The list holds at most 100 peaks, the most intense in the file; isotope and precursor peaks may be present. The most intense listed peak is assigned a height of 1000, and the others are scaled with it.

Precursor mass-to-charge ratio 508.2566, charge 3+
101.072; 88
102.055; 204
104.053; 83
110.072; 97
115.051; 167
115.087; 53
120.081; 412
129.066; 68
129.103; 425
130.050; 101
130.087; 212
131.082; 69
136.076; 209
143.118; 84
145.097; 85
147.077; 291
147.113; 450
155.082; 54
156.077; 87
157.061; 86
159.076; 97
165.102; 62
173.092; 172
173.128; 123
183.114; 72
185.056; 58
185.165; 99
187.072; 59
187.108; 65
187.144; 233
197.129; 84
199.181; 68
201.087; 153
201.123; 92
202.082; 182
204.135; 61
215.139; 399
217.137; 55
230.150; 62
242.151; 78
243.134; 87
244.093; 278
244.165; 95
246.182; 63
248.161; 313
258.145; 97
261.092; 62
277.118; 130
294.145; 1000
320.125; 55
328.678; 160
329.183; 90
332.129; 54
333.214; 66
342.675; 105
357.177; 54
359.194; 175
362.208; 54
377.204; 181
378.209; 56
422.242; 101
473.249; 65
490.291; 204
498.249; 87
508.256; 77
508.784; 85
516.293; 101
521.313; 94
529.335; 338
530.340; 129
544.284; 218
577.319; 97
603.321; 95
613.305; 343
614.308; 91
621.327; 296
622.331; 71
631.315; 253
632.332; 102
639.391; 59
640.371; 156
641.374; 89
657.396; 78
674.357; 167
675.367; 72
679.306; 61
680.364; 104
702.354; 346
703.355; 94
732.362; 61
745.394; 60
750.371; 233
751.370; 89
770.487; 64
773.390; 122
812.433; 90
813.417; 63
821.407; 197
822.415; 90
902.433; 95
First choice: SRATGASAAEMIETK
Probability: 99%
Also possible: none
Modified residues: none
Chemical formula: C61H107N19O24S
From protein: Ankyrin repeat and SAM domain-containing protein 1A (ANKS1A, Q92625)
Protein positions: 1071-1085
Organism: Homo sapiens
Measured neutral mass: 1521.748 Da
Residues the ladder does not order: S1-G5
Matched peaks: E immonium (102.06) | M immonium (104.05) | y1-H2O (129.10) | y1-NH3 (130.09) | y1 (147.11) | y2-H2O (230.15) | y2 (248.16) | int AEM (332.13) | b8-H2O 2+ (342.68) | y3-H2O (359.19) | y3 (377.20) | y3 13C (378.21) | b5 (473.25) | y4 (490.29) | p 3+ (508.26) | a6 (516.29) | b6 (544.28) | y5-H2O (603.32) | b7-H2O (613.31) | b7-H2O 13C (614.31) | y5 (621.33) | y5 13C (622.33) | b7 (631.32) | a8 (674.36) | b8 (702.35) | b8 13C (703.36) | y6-H2O (732.36) | a9 (745.39) | y6 (750.37) | y6 13C (751.37) | b9 (773.39) | y7 (821.41) | y7 13C (822.42) | b10 (902.43)

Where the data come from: Biological source: Homo sapiens. Recorded for this sample: material: colorectal tissue, microdissected cells (FFPE); clinical group: adenoma. Protease: trypsin. Fragmentation by HCD.